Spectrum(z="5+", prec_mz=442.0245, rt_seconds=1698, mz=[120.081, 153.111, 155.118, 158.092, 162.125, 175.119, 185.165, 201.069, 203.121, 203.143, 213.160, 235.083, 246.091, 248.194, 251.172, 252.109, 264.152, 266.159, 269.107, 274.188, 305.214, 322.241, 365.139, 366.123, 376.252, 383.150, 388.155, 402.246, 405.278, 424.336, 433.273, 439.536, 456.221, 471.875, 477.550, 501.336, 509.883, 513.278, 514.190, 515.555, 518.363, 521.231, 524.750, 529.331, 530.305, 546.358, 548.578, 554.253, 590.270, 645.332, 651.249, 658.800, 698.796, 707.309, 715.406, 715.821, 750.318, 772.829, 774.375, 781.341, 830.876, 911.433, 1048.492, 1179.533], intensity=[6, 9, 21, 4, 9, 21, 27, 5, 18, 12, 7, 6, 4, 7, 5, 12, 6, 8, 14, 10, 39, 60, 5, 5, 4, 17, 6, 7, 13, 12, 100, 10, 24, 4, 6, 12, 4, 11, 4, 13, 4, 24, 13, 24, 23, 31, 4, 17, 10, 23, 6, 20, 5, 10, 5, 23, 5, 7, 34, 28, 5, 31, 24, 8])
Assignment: (tmtpro)-QLVMNHMHHEDQQVR 0.99
PTMs: a TMTpro tag on the N-terminus | Elemental formula: C86[13C]7H149N29[15N]2O27S2 | Theoretical neutral mass: 2205.0856 Da | Precursor error: +0.2 ppm | Intensity explained: 72% | Bonds covered: 14 of 14 | Order not shown by the fragments: none
Annotated peaks:
  158.09 y1-NH3
  175.12 y1
  185.17 internal-LV-CO
  213.16 internal-LV
  246.09 internal-MN
  252.11 internal-NH
  269.11 internal-HM
  274.19 y2
  305.21 cleaved tag
  383.15 internal-MNH
  402.25 y3
  405.28 a1
  433.27 b1
  439.54 y10^3
  456.22 y7^2
  477.55 y11^3
  513.28 y4-NH3
  514.19 internal-MNHM
  518.36 a2
  521.23 y12^3
  524.75 y8^2
  529.33 b2-NH3
  530.31 y4
  546.36 b2
  554.25 y13^3
  590.27 y9^2
  645.33 y5
  658.80 y10^2
  707.31 y11-NH3^2
  715.82 y11^2
  772.83 y12-NH3^2
  774.38 y6
  781.34 y12^2
  830.88 y13^2
  911.43 y7
  1048.49 y8
  1179.53 y9

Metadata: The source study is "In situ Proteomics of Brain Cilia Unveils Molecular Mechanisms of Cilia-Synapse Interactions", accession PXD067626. Species: Mus musculus. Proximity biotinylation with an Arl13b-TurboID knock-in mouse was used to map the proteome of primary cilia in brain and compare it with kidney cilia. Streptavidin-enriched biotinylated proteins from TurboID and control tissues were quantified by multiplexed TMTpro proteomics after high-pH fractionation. Experimental condition: extract: streptavidin-enriched biotinylated proteins; fraction: fraction 5. Protease: trypsin. Precursor fragmentation: HCD.